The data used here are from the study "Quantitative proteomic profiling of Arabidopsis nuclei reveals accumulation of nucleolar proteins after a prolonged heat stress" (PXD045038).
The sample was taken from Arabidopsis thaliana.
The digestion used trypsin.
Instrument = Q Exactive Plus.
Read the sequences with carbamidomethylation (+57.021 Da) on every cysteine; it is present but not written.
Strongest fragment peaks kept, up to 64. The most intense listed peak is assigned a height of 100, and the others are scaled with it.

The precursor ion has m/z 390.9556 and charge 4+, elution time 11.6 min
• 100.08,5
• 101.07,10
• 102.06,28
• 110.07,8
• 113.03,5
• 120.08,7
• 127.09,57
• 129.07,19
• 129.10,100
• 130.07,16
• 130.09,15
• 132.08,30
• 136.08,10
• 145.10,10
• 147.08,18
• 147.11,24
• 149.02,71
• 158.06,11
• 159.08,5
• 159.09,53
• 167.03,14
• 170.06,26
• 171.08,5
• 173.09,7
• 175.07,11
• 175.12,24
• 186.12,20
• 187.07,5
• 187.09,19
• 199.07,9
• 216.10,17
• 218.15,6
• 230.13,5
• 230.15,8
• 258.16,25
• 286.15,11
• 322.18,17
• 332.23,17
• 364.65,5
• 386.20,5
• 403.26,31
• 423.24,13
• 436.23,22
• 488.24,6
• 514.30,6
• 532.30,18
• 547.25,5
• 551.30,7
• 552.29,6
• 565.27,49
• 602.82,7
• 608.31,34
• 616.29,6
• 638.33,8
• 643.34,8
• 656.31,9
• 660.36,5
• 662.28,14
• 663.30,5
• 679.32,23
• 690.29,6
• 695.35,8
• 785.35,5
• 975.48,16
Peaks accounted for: [(147.11, "y1 +K"), (332.23, "y3 +GK"), (403.26, "y4 +A"), (532.30, "y5 +E"), (660.36, "y6 +Q"), (975.48, "y9 +GEE"), (488.24, "y9++"), (552.29, "y10++ +K"), (602.82, "y11++ +T"), (638.33, "y12++ +A"), (286.15, "b2 +VW"), (643.34, "b6"), (322.18, "b6++"), (129.10, "y1-H2O"), (130.09, "y1-NH3"), (514.30, "y5-H2O"), (386.20, "y7-H2O++"), (258.16, "a2"), (101.07, "Imm-Q"), (102.06, "Imm-E"), (159.09, "Imm-W")]
Putative peptide: VWATKGEEQEAGKK 99%
Precursor mass error: -0.7 ppm | Intensity explained: 39% | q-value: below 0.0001 | Stretches of unproven order: V1-W2, G12-K13